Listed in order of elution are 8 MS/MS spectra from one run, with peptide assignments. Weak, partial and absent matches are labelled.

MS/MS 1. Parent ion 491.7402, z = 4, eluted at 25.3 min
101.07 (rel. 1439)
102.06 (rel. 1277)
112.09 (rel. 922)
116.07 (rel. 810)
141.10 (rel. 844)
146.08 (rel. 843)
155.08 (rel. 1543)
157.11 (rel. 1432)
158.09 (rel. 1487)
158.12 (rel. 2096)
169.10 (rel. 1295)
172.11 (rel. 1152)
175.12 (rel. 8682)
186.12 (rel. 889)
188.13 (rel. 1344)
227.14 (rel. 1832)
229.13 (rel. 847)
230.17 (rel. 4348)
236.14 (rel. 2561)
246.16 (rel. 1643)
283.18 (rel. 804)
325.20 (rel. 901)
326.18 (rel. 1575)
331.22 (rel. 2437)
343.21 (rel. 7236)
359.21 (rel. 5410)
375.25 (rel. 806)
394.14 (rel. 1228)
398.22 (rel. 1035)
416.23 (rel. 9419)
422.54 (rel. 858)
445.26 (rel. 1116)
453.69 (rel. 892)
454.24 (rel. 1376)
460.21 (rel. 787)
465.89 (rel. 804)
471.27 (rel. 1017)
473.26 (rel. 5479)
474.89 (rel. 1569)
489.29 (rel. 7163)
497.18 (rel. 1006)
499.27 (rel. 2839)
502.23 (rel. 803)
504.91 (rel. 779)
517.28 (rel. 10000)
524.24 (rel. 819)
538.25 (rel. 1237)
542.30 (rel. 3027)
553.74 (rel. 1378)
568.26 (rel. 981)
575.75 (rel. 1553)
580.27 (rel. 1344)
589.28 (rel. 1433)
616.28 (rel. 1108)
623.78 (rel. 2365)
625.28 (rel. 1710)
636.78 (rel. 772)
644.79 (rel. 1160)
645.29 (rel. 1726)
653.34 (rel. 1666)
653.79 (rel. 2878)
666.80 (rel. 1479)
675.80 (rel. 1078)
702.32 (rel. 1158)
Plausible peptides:
  [+229.1629]-EGTPGGTAQAGVEAQPAR plus a calcium ion in place of two protons (+37.947 Da), site not determined [0.90]
Annotation: {"101.07": "Q immonium", "102.06": "E immonium", "112.09": "R-NH3 immonium", "141.10": "internal PA-CO", "155.08": "internal PG", "157.11": "y1-H2O", "158.09": "y1-NH3", "169.10": "internal PA", "172.11": "y3^2", "175.12": "y1", "229.13": "y2-NH3", "230.17": "whole tag", "246.16": "y2", "325.20": "y3-H2O", "326.18": "y3-NH3", "331.22": "a1", "343.21": "y3", "359.21": "b1", "398.22": "b2-H2O", "416.23": "b2", "454.24": "y4-NH3", "471.27": "y4", "489.29": "a3", "499.27": "b3-H2O", "517.28": "b3", "542.30": "y5", "568.26": "y11^2", "666.80": "y14-H2O^2", "675.80": "y14^2"}

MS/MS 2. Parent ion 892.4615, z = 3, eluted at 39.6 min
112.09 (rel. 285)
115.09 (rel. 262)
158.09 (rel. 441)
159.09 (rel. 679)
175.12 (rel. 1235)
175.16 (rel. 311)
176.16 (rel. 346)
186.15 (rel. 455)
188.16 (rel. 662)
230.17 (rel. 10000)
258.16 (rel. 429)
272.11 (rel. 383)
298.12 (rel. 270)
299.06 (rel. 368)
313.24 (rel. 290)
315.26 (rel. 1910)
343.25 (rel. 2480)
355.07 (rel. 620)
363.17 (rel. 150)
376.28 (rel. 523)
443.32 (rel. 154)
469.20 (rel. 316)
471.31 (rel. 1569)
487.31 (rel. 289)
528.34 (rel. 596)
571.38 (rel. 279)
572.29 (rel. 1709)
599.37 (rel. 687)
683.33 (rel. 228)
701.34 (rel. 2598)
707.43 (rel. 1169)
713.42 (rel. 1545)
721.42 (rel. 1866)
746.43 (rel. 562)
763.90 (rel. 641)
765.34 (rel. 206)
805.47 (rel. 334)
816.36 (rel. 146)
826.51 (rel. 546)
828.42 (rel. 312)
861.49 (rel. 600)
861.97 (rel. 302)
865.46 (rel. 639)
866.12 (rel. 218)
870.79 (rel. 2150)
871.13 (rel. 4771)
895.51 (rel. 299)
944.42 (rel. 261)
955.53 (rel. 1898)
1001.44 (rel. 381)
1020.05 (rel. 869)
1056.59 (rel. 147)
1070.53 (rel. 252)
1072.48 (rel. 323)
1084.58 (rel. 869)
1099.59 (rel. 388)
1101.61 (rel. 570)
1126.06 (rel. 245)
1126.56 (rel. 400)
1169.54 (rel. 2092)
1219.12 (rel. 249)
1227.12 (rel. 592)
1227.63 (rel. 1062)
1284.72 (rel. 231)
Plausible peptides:
  [+229.1629]-IQGANLEEK[+229.1629]PAGGADEWQM[+15.9949]R selected as M+1 [0.60]
  [+229.1629]-IQGANLEEK[+229.1629]PAGGADEW[+15.9949]QMR selected as M+1 [0.35]
Annotation for the first candidate: {"112.09": "R-NH3 immonium", "158.09": "y1-NH3", "159.09": "W immonium", "175.12": "y1", "230.17": "whole tag", "258.16": "y2-CH4SO", "315.26": "a1", "343.25": "b1", "443.32": "a2", "469.20": "internal PAGGAD", "471.31": "b2", "528.34": "b3", "571.38": "a4", "572.29": "y4-CH4SO", "599.37": "b4", "701.34": "y5-CH4SO", "713.42": "b5", "721.42": "b9^2", "765.34": "y5", "805.47": "b11^2", "816.36": "y6-CH4SO", "826.51": "b6", "870.79": "parent-CH4SO^3", "871.13": "parent-CH4SO^3 iso1", "944.42": "y8-CH4SO", "1001.44": "y9-CH4SO", "1020.05": "b16^2", "1056.59": "a8", "1072.48": "y10-CH4SO", "1084.58": "b8", "1169.54": "y11-CH4SO"}

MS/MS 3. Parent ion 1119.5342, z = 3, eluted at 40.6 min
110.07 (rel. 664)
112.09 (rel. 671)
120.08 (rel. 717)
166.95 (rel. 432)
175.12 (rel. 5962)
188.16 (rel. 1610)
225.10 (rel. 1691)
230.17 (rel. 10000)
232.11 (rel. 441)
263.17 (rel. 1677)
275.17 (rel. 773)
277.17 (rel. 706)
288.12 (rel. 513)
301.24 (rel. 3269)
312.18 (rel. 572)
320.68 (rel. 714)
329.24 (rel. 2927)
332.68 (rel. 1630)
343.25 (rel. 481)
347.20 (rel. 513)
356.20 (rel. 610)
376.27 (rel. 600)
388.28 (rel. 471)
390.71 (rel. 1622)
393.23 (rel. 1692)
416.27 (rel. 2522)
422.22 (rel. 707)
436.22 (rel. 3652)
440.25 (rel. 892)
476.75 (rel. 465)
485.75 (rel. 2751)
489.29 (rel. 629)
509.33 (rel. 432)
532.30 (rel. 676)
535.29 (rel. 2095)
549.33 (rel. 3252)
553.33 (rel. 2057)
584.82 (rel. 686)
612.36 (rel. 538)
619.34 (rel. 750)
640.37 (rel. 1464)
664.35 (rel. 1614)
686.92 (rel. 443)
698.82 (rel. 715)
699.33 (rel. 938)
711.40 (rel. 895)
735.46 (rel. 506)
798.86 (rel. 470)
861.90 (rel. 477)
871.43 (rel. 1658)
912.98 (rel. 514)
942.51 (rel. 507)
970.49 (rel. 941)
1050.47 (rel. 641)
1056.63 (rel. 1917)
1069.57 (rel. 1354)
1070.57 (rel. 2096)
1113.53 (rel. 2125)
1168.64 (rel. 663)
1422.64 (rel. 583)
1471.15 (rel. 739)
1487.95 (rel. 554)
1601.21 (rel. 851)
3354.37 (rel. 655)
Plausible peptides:
  [+229.1629]-VSHSAC[+57.0215]VVVSGTESEAESSSGGELDDAFRR selected as M+2 [0.99]
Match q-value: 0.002
Annotation: {"110.07": "H immonium", "112.09": "R-NH3 immonium", "120.08": "F immonium", "175.12": "y1", "225.10": "internal SH", "230.17": "whole tag", "275.17": "y4^2", "277.17": "b3^2", "288.12": "internal GTE", "301.24": "a1", "320.68": "b4^2", "329.24": "b1", "332.68": "y5^2", "347.20": "b5-H2O^2", "356.20": "b5^2", "388.28": "a2", "416.27": "b2", "436.22": "b6^2", "476.75": "b7-H2O^2", "485.75": "b7^2", "532.30": "y4-NH3", "535.29": "b8^2", "549.33": "y4", "553.33": "b3", "584.82": "b9^2", "640.37": "b4", "664.35": "y5", "698.82": "y13^2", "699.33": "y13^2 iso1", "711.40": "b5", "798.86": "y15^2", "871.43": "b6", "942.51": "a7", "970.49": "b7", "1050.47": "y20^2", "1069.57": "b8", "1070.57": "b8 iso1", "1168.64": "b9"}

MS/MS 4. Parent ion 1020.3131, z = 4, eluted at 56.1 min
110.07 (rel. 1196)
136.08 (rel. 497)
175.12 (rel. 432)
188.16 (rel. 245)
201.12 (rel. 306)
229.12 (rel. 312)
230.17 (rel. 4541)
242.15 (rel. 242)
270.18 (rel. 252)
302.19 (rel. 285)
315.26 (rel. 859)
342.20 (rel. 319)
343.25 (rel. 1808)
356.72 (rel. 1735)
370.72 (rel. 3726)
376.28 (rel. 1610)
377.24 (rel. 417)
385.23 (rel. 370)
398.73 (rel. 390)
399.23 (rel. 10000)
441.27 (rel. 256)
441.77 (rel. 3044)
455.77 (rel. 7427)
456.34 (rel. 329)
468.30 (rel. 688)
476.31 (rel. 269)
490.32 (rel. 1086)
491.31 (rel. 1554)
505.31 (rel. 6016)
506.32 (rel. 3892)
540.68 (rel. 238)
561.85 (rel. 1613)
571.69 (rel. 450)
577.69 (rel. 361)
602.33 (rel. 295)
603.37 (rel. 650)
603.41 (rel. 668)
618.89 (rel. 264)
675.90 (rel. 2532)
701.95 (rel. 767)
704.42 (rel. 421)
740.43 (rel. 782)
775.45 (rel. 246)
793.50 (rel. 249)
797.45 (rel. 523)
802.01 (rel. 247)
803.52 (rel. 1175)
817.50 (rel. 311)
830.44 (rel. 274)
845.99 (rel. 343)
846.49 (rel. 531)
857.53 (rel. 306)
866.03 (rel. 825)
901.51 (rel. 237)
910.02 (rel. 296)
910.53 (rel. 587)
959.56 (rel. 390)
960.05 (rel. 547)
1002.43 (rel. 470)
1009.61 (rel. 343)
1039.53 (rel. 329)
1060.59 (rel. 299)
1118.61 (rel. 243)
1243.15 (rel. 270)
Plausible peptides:
  [+229.1629]-IYPHGLVLLDLQSYDSDVQGK[+229.1629]QETDSLLNK[+229.1629] selected as M+2 [0.98]
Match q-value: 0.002
Annotation: {"110.07": "H immonium", "136.08": "Y immonium", "201.12": "internal SL", "229.12": "internal LD", "230.17": "whole tag", "242.15": "internal LQ", "270.18": "internal GLV", "315.26": "a1", "342.20": "internal LLD", "343.25": "b1", "370.72": "b4^2", "376.28": "y1", "399.23": "b5^2", "441.27": "internal VLLD", "455.77": "b6^2", "490.32": "y2", "505.31": "b7^2", "506.32": "b2", "561.85": "b8^2", "603.37": "b3", "675.90": "b10^2", "740.43": "b4", "797.45": "b5", "803.52": "y5", "845.99": "y11^2", "846.49": "y11^2 iso1", "910.02": "y12^2", "910.53": "y12^2 iso1", "1009.61": "b7", "1060.59": "y15^2", "1243.15": "y18^2"}

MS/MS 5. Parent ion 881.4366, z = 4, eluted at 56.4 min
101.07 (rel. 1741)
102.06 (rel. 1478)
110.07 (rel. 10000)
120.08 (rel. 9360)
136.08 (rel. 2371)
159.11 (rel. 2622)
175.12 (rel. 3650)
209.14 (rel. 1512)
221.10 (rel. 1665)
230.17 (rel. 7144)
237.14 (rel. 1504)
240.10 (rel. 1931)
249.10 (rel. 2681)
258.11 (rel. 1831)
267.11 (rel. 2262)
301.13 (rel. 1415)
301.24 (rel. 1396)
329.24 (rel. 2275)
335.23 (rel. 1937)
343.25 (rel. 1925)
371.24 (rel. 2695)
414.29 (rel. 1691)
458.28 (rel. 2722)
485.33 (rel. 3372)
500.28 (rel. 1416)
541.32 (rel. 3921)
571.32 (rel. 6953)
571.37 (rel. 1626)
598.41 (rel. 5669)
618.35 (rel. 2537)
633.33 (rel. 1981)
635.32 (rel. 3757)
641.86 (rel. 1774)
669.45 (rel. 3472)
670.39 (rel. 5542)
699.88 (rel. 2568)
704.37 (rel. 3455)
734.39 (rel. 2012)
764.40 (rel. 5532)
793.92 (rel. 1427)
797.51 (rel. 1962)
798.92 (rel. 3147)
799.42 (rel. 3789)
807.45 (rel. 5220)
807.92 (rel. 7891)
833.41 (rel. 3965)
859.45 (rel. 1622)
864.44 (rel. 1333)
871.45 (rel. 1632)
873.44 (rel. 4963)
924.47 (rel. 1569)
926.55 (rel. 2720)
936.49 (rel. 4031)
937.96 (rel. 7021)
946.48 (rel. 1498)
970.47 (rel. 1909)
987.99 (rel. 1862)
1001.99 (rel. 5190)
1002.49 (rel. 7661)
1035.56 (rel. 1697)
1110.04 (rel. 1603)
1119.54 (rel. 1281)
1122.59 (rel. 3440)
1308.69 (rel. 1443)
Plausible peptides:
  [+229.1629]-VELAGRPEPGYESMEQFSVSVEHVAEM[+15.9949]LR selected as M+1 [0.90]
  [+229.1629]-VELAGRPEPGYESMEQ[+0.9840]FSVSVEHVAEM[+15.9949]LR [0.10]
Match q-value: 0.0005
Annotation for the first candidate: {"101.07": "Q immonium", "102.06": "E immonium", "110.07": "H immonium", "120.08": "F immonium", "136.08": "Y immonium", "175.12": "y1", "209.14": "internal HV-CO", "230.17": "whole tag", "237.14": "internal HV", "240.10": "internal EQ-H2O", "249.10": "internal EH-H2O", "258.11": "internal EQ", "267.11": "internal EH", "301.24": "a1", "329.24": "b1", "371.24": "y3-CH4SO", "458.28": "b2", "500.28": "y4-CH4SO", "541.32": "b8^2", "571.32": "y5-CH4SO", "571.37": "b3", "618.35": "b10^2", "635.32": "y5", "670.39": "y6-CH4SO", "699.88": "b11^2", "734.39": "y6", "764.40": "b12^2", "798.92": "b13-H2O^2", "799.42": "b13-H2O^2 iso1", "807.45": "y7-CH4SO", "807.92": "b13^2", "864.44": "b14-H2O^2", "871.45": "y7", "873.44": "b14^2", "936.49": "y8-CH4SO", "937.96": "b15^2", "1001.99": "b16^2", "1002.49": "b16^2 iso1", "1035.56": "y9-CH4SO", "1110.04": "b18-H2O^2", "1122.59": "y10-CH4SO", "1308.69": "y12-CH4SO"}

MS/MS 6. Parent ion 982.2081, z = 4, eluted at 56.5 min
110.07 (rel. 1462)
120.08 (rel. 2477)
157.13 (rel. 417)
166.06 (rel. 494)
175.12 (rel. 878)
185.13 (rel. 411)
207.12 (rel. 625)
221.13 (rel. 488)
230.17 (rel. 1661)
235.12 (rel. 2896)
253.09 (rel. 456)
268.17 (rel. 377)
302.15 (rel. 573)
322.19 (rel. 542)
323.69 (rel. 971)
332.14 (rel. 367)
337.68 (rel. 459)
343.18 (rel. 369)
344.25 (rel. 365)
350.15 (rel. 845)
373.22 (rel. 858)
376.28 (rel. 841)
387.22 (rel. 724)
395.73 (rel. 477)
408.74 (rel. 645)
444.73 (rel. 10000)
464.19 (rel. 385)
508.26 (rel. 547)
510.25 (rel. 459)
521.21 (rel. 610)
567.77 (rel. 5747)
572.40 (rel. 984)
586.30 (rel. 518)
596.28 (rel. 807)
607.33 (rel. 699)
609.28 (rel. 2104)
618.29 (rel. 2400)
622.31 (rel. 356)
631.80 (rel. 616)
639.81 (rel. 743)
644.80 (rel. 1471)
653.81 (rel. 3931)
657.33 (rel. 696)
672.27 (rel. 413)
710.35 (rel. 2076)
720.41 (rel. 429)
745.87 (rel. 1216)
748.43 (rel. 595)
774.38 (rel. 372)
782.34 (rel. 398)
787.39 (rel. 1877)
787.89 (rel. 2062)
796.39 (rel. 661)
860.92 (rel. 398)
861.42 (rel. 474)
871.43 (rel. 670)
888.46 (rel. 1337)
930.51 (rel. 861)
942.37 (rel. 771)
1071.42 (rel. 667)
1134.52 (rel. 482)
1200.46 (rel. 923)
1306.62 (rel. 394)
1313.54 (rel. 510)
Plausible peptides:
  [+229.1629]-RGC[+57.0215]AVDMDTALATFIPHDNGPAAIEEC[+57.0215]C[+57.0215]NWFR selected as M+2 [0.90]
  [+229.1629]-RGC[+57.0215]AVDMDTALATFIPHDN[+0.9840]GPAAIEEC[+57.0215]C[+57.0215]NWFR selected as M+1 [0.05]
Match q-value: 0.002
Annotation for the first candidate: {"110.07": "H immonium", "120.08": "F immonium", "157.13": "internal AL-CO", "175.12": "y1", "185.13": "internal AL", "207.12": "internal PH-CO", "230.17": "whole tag", "235.12": "internal PH", "253.09": "internal HD", "322.19": "y2", "337.68": "b4^2", "350.15": "internal PHD", "387.22": "b5^2", "444.73": "b6^2", "464.19": "internal PHDN", "508.26": "y3", "510.25": "b7^2", "521.21": "internal PHDNG", "567.77": "b8^2", "586.30": "b3-NH3", "609.28": "b9-H2O^2", "618.29": "b9^2", "622.31": "y4", "644.80": "b10-H2O^2", "653.81": "b10^2", "657.33": "b4-NH3", "710.35": "b11^2", "745.87": "b12^2", "782.34": "y5", "787.39": "b13-H2O^2", "787.89": "b13-H2O^2 iso1", "796.39": "b13^2", "860.92": "b14-H2O^2", "861.42": "b14-H2O^2 iso1", "871.43": "b6-NH3", "888.46": "b6", "942.37": "y6", "1071.42": "y7", "1134.52": "b8", "1200.46": "y8", "1306.62": "b10", "1313.54": "y9"}

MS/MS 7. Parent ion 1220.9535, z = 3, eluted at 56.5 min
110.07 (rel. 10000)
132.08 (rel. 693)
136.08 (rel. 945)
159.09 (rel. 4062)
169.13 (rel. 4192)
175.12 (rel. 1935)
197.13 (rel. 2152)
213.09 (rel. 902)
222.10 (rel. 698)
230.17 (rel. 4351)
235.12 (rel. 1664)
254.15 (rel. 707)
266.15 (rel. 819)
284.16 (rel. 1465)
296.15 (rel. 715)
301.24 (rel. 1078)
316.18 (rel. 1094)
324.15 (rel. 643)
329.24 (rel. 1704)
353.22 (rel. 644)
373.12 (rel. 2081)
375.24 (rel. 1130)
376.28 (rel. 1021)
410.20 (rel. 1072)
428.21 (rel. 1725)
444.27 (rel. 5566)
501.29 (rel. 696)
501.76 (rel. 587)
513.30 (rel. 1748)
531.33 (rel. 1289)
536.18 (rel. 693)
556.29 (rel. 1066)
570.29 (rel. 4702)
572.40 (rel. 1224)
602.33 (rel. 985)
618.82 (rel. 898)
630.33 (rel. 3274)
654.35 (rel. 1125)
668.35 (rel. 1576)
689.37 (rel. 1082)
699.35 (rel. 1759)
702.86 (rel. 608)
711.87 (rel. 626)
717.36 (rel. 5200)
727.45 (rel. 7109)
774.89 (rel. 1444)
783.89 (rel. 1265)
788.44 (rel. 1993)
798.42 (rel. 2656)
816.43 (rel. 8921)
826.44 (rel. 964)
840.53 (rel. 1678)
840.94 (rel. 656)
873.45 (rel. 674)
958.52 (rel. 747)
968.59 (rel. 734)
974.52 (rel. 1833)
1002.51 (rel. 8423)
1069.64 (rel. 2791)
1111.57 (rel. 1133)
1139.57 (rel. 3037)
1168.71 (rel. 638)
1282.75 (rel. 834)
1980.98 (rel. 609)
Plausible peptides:
  [+229.1629]-VDGESVWHPVSSGIPDC[+57.0215]YYNVTQLPVGVTVR selected as M+1 [0.99]
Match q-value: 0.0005
Annotation: {"110.07": "H immonium", "136.08": "Y immonium", "159.09": "W immonium", "169.13": "internal PV-CO", "175.12": "y1", "197.13": "internal PV", "213.09": "internal PD", "230.17": "whole tag", "235.12": "internal HP", "254.15": "internal PVG", "266.15": "internal PVS-H2O", "284.16": "internal PVS", "296.15": "internal WH-CO", "301.24": "a1", "324.15": "internal WH", "329.24": "b1", "353.22": "internal PVGV", "373.12": "internal PDC[+57.0215]", "375.24": "y3", "428.21": "internal PVSSG", "444.27": "b2", "501.29": "b3", "531.33": "y5", "536.18": "internal PDC[+57.0215]Y", "570.29": "b8^2", "602.33": "a4", "618.82": "b9^2", "630.33": "b4", "668.35": "b10^2", "689.37": "a5", "699.35": "b5-H2O", "702.86": "b11-H2O^2", "711.87": "b11^2", "717.36": "b5", "727.45": "y7", "774.89": "b13-H2O^2", "783.89": "b13^2", "788.44": "a6", "798.42": "b6-H2O", "816.43": "b6", "840.53": "y8", "968.59": "y9", "974.52": "a7", "1002.51": "b7", "1069.64": "y10", "1111.57": "a8", "1139.57": "b8", "1168.71": "y11", "1282.75": "y12", "1980.98": "y17"}

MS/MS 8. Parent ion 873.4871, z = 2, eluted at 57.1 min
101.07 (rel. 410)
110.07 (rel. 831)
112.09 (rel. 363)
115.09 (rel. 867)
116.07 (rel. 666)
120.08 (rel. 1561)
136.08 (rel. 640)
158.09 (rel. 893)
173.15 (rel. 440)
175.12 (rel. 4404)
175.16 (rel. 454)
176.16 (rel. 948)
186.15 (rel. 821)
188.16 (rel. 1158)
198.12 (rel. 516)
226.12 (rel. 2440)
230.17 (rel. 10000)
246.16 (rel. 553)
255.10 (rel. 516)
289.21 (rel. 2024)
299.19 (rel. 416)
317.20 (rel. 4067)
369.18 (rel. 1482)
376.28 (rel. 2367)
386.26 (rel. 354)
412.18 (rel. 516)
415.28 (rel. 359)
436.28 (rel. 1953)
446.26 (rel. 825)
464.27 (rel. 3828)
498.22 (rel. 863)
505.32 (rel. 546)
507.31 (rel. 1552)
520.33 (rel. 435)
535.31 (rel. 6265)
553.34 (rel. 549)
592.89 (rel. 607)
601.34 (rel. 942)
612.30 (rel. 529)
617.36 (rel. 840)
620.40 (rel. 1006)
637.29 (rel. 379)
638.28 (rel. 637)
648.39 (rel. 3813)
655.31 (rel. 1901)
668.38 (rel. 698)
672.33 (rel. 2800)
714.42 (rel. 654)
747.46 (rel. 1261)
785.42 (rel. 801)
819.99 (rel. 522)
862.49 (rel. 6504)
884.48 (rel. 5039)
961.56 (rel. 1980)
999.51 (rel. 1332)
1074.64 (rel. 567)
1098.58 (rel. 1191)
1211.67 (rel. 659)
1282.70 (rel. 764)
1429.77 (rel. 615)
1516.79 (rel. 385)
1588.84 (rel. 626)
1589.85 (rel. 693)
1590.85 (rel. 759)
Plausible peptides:
  [+229.1629]-SFAIVDVIPQE[+14.0157]ER [0.45]
  [+229.1629]-SFAIVDVIPQEE[+14.0157]R [0.45]
Annotation for the first candidate: {"101.07": "Q immonium", "112.09": "R-NH3 immonium", "120.08": "F immonium", "158.09": "y1-NH3", "175.12": "y1", "198.12": "internal PQ-CO", "226.12": "internal PQ", "230.17": "whole tag", "289.21": "a1", "317.20": "b1", "369.18": "internal PQE[+14.0157]", "436.28": "a2", "446.26": "b2-H2O", "464.27": "b2", "498.22": "internal PQE[+14.0157]E", "507.31": "a3", "535.31": "b3", "620.40": "a4", "648.39": "b4", "655.31": "y5-NH3", "672.33": "y5", "747.46": "b5", "785.42": "y6", "862.49": "b6", "884.48": "y7", "961.56": "b7", "999.51": "y8", "1074.64": "b8", "1098.58": "y9", "1211.67": "y10", "1282.70": "y11", "1429.77": "y12"}

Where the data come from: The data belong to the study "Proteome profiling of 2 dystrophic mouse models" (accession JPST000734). Sample source (organism): Mus musculus. Recorded for this sample: strain: C57BL/6 background; material: tibialis anterior muscle; health: mixed: healthy and Duchenne muscular dystrophy models; time: 16 weeks of age; multiplexed genotypes: wild type, mdx, mdx52 (3 mice each); fraction: IEF fraction 44. The protease used was trypsin. Fragmentation: HCD; instrument: Q Exactive.